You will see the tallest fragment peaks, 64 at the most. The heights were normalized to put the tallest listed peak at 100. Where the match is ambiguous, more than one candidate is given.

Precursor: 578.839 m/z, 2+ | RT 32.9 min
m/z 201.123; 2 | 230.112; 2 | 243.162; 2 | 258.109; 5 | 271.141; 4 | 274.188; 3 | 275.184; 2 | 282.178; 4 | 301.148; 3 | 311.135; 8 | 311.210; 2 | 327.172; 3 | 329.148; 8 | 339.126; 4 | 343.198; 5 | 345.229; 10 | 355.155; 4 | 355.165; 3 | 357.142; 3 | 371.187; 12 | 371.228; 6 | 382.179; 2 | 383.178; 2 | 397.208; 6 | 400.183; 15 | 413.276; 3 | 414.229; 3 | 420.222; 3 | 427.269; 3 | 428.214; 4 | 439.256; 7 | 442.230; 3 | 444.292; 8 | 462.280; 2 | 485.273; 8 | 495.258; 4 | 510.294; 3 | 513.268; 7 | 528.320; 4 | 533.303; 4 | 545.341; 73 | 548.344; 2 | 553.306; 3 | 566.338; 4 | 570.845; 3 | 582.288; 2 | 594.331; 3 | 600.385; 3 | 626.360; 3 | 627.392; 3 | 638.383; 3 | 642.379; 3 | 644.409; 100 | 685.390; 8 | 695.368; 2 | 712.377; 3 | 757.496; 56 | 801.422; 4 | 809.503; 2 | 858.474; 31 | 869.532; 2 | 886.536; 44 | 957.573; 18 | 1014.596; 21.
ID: AAGAEIVTVAVR 0.99
PTMs: none
Theoretical neutral mass: 1155.6612 Da
Intensity explained: 70%
Bonds covered: 9 of 11
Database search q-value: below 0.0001
Order not shown by the fragments: V11-R12
Fragment ions:
m/z 201.123; 2 = int(VT) | 230.112; 2 = none | 243.162; 2 = none | 258.109; 5 = int(GAE) | 271.141; 4 = b4 | 274.188; 3 = y2 | 275.184; 2 = none | 282.178; 4 = none | 301.148; 3 = none | 311.135; 8 = none | 311.210; 2 = none | 327.172; 3 = none | 329.148; 8 = int(AGAE) | 339.126; 4 = none | 343.198; 5 = none | 345.229; 10 = y3 | 355.155; 4 = none | 355.165; 3 = none | 357.142; 3 = none | 371.187; 12 = none | 371.228; 6 = int(VTVA) | 382.179; 2 = none | 383.178; 2 = none | 397.208; 6 = none | 400.183; 15 = b5 | 413.276; 3 = int(IVTV) | 414.229; 3 = none | 420.222; 3 = none | 427.269; 3 = y4-NH3 | 428.214; 4 = none | 439.256; 7 = none | 442.230; 3 = none | 444.292; 8 = y4 | 462.280; 2 = none | 485.273; 8 = a6 | 495.258; 4 = b6-H2O | 510.294; 3 = none | 513.268; 7 = b6 | 528.320; 4 = y5-NH3 | 533.303; 4 = none | 545.341; 73 = y5 | 548.344; 2 = none | 553.306; 3 = none | 566.338; 4 = none | 570.845; 3 = none | 582.288; 2 = none | 594.331; 3 = b7-H2O | 600.385; 3 = none | 626.360; 3 = none | 627.392; 3 = none | 638.383; 3 = none | 642.379; 3 = none | 644.409; 100 = y6 | 685.390; 8 = none | 695.368; 2 = b8-H2O | 712.377; 3 = none | 757.496; 56 = y7 | 801.422; 4 = none | 809.503; 2 = none | 858.474; 31 = none | 869.532; 2 = none | 886.536; 44 = y8 | 957.573; 18 = y9 | 1014.596; 21 = y10.

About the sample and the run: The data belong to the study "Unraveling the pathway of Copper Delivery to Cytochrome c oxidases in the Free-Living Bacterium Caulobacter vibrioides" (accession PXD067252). The sample is from Caulobacter vibrioides NA1000. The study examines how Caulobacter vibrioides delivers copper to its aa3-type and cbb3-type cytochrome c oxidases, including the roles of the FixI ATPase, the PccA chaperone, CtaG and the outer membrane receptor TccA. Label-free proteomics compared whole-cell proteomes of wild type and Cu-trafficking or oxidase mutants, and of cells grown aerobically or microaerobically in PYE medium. Conditions of this sample: strain: NA1000; material: whole cells. Proteins were proteolysed with trypsin. Tandem mass spectra were obtained on timsTOF Pro.